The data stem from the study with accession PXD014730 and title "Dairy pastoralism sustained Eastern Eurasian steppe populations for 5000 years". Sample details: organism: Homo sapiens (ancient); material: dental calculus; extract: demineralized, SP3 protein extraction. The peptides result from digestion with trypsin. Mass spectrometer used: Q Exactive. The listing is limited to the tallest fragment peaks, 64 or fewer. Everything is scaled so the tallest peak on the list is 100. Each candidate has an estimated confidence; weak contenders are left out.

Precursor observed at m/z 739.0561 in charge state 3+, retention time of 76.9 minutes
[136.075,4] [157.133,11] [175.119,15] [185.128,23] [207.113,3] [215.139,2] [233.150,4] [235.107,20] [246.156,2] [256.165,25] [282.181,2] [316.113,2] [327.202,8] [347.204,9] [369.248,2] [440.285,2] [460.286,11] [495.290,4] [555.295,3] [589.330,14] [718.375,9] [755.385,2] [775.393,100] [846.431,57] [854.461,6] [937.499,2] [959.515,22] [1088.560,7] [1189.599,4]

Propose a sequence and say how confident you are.
- LAALAAEDVTATELAGEEITAR	0.99

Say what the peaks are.
y1 = 175.12, y2 = 246.16, y3 = 347.20, y4 = 460.29, y5 = 589.33, y6 = 718.38, y7 = 775.39, y8 = 846.43, y9 = 959.52, y10 = 1088.56, y11 = 1189.60, b2 = 185.13, b3 = 256.17, b4 = 369.25, b5 = 440.29, b8 = 755.39, b9 = 854.46, b10-H2O = 937.50, a2 = 157.13, int. IT = 215.14, int. AED = 316.11, int. AALA = 327.20

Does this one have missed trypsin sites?
Zero missed sites.

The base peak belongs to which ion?
The peak at m/z 775.393 belongs to y7, i.e. the last 7 residues (GEEITAR), charge 1+.